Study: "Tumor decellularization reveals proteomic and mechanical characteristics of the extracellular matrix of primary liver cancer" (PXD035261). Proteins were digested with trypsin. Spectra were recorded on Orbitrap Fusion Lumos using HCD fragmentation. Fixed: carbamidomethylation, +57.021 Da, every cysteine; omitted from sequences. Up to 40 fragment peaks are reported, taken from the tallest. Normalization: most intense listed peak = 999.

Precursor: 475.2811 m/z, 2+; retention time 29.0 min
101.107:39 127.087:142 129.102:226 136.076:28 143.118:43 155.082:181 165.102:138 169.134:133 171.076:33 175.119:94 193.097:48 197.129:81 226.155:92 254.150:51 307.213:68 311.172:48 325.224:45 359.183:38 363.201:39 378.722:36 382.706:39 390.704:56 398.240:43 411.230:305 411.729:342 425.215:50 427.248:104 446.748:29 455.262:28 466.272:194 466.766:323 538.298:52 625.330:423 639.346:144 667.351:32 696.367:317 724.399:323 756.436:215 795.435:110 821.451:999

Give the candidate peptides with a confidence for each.
KPVSLSYR - highly likely, 90%

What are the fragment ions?
y1: 175.119
y3: 425.215
y4: 538.298
y5: 625.330
y6: 724.399
y7: 821.451
y7++: 411.230
b2: 226.155
b3: 325.224
b3-H2O: 307.213
a1: 101.107
prec-H2O++: 466.272
prec-NH3++: 466.766
int(PV-CO): 169.134
int(PV): 197.129
Y immonium: 136.076

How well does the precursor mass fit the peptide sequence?
Error in ppm: +8.8 (calculated m/z 475.2769).

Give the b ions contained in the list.
b2 and b3.